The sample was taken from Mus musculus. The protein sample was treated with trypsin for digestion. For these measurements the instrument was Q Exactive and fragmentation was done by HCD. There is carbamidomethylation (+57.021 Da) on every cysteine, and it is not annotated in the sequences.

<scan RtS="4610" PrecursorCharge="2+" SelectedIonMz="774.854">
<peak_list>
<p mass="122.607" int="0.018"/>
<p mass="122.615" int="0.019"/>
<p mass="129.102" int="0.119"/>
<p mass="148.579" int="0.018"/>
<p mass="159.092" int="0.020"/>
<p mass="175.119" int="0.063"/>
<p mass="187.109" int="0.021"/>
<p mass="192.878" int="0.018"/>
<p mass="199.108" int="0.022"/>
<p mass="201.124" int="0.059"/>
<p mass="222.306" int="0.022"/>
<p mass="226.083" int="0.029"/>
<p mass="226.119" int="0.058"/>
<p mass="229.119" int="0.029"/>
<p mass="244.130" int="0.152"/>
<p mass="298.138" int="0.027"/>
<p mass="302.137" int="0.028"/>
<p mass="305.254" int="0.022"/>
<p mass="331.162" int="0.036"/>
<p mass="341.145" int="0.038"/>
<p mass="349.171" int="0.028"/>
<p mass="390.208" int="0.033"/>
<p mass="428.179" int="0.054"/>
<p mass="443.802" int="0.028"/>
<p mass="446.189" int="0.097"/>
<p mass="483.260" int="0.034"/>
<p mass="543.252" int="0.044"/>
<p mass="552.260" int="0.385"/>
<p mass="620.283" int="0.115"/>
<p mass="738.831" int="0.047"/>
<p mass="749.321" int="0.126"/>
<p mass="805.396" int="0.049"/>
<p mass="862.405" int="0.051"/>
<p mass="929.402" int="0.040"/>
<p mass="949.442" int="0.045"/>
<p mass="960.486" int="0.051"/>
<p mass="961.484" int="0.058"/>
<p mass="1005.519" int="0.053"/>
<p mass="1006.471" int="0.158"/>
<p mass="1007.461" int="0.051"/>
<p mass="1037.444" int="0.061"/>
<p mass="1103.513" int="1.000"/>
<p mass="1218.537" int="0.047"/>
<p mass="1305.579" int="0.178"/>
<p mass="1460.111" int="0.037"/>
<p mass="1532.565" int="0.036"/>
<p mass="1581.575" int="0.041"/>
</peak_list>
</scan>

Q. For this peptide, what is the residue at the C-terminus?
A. The residue is arginine (R).

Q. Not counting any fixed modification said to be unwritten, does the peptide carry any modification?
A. No, none to report.

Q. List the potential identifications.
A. SGVSDPGSLESGWDR
ID confidence: very strong

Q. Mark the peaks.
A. y1 at 175.12 | y5 at 620.28 | y6 at 749.32 | y7 at 862.41 | y8 at 949.44 | y9 at 1006.47 | y10 at 1103.51 | y10^2 at 552.26 | y11 at 1218.54 | y12 at 1305.58 | b3 at 244.13 | b4 at 331.16 | b5 at 446.19 | b6 at 543.25 | b3-H2O at 226.12 | b5-H2O at 428.18 | int(VS) at 187.11 | int(SL) at 201.12 | int(VSD) at 302.14 | immonium W at 159.09

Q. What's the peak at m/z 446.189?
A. m/z: 446.189 | Ion: b5 | Description: the first 5 residues (SGVSD), charge 1+

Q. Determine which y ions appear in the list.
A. y1, y5, y6, y7, y8, y9, y10, y11 and y12.

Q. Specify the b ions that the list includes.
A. b3, b4, b5 and b6.

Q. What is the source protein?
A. Complex I assembly factor TIMMDC1, mitochondrial (Timmdc1, Q8BUY5), residues 43 to 57.